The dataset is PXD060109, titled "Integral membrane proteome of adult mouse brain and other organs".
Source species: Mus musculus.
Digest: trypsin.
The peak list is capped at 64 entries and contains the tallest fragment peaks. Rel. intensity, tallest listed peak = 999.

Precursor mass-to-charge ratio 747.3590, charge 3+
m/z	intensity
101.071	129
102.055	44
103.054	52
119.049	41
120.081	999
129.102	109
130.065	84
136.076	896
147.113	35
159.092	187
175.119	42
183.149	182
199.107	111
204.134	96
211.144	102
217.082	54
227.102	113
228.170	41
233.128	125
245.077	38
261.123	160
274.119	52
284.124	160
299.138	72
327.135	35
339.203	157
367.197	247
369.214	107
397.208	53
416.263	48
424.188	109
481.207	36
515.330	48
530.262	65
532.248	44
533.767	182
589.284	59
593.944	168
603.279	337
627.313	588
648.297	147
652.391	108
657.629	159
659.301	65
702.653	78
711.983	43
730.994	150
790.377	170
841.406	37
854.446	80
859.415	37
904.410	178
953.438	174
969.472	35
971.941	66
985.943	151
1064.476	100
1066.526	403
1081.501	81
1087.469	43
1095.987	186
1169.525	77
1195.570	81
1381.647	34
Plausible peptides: {"PEGIFDLSWEPDSDHVQLR": "very strong, 99%"}
Modifications: none
Monoisotopic mass: 2239.0546 Da
Precursor error: +0.3 ppm
Bond coverage: 13 of 18
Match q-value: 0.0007
Taxon: Mus musculus
Neutral mass: 2239.055 Da
Specificity: one end was not made by the enzyme
Peak assignments:
m/z 175.119: y1 +R
m/z 416.263: y3 +QL
m/z 515.330: y4 +V
m/z 652.391: y5 +H
m/z 854.446: y7 +SD
m/z 969.472: y8 +D
m/z 1066.526: y9 +P
m/z 533.767: y9^2+
m/z 1195.570: y10 +E
m/z 1381.647: y11 +W
m/z 227.102: b2 +PE
m/z 284.124: b3 +G
m/z 397.208: b4 +I
m/z 659.301: b6 +FD
m/z 859.415: b8 +LS
m/z 589.284: y10-H2O^2+
m/z 841.406: b8-H2O
m/z 199.107: a2
m/z 369.214: a4
m/z 101.071: imm Q
m/z 102.055: imm E
m/z 120.081: imm F
m/z 159.092: imm W